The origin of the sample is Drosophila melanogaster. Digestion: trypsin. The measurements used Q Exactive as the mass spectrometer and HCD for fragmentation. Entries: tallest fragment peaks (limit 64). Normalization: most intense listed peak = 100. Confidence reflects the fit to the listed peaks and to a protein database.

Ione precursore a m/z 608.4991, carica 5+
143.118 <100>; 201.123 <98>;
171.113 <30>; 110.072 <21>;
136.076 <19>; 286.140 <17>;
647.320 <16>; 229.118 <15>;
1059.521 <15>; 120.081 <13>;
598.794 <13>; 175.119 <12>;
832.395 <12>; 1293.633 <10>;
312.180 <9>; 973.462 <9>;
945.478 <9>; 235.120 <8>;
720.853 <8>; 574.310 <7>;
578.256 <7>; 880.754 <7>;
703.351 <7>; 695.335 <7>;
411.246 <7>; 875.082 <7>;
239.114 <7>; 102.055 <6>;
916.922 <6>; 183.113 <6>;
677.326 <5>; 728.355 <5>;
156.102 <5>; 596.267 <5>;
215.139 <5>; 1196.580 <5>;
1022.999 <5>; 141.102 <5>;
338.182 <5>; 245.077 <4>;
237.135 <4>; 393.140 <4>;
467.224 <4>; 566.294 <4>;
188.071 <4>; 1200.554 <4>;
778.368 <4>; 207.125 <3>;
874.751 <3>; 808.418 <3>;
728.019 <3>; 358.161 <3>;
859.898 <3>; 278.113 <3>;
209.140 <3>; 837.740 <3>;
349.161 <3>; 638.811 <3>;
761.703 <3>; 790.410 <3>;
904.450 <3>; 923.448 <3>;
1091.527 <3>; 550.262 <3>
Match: GLDIEDITHVINYDFPHNIEEYVHR
Posterior probability: 99%
Other possibilities: none
Modifications: none | Calculated mass: 3037.4570 Da | Mass error: +0.7 ppm | Share of listed intensity explained: 88% | Cleavages seen: 22 of 24 | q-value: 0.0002 | Protein: RNA helicase (Dmel\CG7878, Q7K4L8) | Location: 592-616 | Species: Drosophila melanogaster
Peak assignments:
m/z 143.118: a2
m/z 201.123: int LD-CO
m/z 171.113: b2
m/z 110.072: Imm-H
m/z 136.076: Imm-Y
m/z 286.140: b3
m/z 647.320: y10^2+
m/z 229.118: int LD
m/z 1059.521: y8
m/z 120.081: Imm-F
m/z 598.794: y9^2+
m/z 175.119: y1
m/z 832.395: y6
m/z 1293.633: y10
m/z 312.180: y2
m/z 973.462: y15^2+
m/z 945.478: y7
m/z 235.120: y5^3+
m/z 720.853: y11^2+
m/z 574.310: y4
m/z 880.754: y21^3+
m/z 703.351: y5
m/z 411.246: y3
m/z 239.114: int TH
m/z 102.055: Imm-E
m/z 916.922: y14^2+
m/z 728.355: y17^3+ M+1
m/z 215.139: int IT
m/z 1196.580: y9
m/z 1022.999: y16^2+
m/z 338.182: int THV
m/z 245.077: int ED
m/z 237.135: int HV
m/z 393.140: int NYD
m/z 467.224: int DITH
m/z 778.368: y12^2+
m/z 728.019: y17^3+
m/z 358.161: int DIE
m/z 859.898: y13^2+
m/z 278.113: int NY
m/z 209.140: int HV-CO
m/z 837.740: y20^3+
m/z 349.161: int PHN
m/z 638.811: y10-NH3^2+
m/z 761.703: y18^3+
m/z 1091.527: y17^2+